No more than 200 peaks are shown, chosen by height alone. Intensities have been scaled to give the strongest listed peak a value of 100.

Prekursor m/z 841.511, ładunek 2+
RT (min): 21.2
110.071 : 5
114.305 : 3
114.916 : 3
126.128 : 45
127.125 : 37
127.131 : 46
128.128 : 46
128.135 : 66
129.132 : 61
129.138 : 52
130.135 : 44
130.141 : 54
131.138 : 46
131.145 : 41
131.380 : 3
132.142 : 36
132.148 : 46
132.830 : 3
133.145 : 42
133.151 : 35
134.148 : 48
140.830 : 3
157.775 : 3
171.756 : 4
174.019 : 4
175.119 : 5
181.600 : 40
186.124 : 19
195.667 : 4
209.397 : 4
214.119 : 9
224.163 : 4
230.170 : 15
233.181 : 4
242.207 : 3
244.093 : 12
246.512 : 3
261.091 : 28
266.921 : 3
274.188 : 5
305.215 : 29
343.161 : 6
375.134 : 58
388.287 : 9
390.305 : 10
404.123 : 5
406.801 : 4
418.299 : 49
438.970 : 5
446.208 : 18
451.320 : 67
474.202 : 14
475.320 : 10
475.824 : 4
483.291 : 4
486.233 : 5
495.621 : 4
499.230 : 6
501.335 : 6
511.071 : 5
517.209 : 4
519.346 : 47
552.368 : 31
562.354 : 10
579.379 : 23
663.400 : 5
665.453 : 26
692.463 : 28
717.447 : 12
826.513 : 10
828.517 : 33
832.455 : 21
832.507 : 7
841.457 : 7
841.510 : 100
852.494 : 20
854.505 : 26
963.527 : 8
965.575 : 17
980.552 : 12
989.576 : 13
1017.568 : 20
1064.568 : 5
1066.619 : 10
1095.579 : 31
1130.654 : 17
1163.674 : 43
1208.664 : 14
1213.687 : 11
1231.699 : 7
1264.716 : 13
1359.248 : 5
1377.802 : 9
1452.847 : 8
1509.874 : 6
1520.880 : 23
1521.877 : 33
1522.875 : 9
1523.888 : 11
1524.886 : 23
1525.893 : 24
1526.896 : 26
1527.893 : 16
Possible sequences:
1) [TMTpro]-LTPTHYLTK[TMTpro] - high
PTMs: a TMTpro tag on the N-terminus and a TMTpro tag on K9
Formula: C66[13C]14H130N14[15N]4O20
Monoisotopic mass: 1681.0060 Da
From protein: Dolichyl-diphosphooligosaccharide--protein glycosyltransferase subunit 2 (Rpn2, Q9DBG6)
Location: 23-31
Protein's organism: Mus musculus
Specificity: one end was not made by the enzyme
Residues the ladder does not order: none
Peak assignments: 451.320: y1, 552.368: y2, 665.453: y3, 828.517: y4, 965.575: y5, 483.291: y5²⁺, 1066.619: y6, 1163.674: y7, 1264.716: y8, 418.299: b1, 519.346: b2, 717.447: b4, 854.505: b5, 1017.568: b6, 1130.654: b7, 1231.699: b8, 501.335: b2-H2O, 1213.687: b8-H2O, 390.305: a1, 826.513: a5, 989.576: a6, 832.507: prec-H2O²⁺, 841.510: prec²⁺, 499.230: internal-PTHY, 110.071: imm. H, 305.215: intact tag, 126.128: reporter, 127.125: reporter, 127.131: reporter, 128.128: reporter, 128.135: reporter, 129.132: reporter, 129.138: reporter, 130.135: reporter, 130.141: reporter, 131.138: reporter, 131.145: reporter, 132.142: reporter, 132.148: reporter, 133.145: reporter, 133.151: reporter, 134.148: reporter

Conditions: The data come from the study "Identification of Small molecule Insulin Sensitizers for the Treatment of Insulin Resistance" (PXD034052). The sample was prepared from Mus musculus. Sample conditions: multiplex: pooled TMTpro-16plex channels of mixed experimental conditions. Digestion: trypsin. MS/MS on Orbitrap Eclipse, fragmentation by HCD.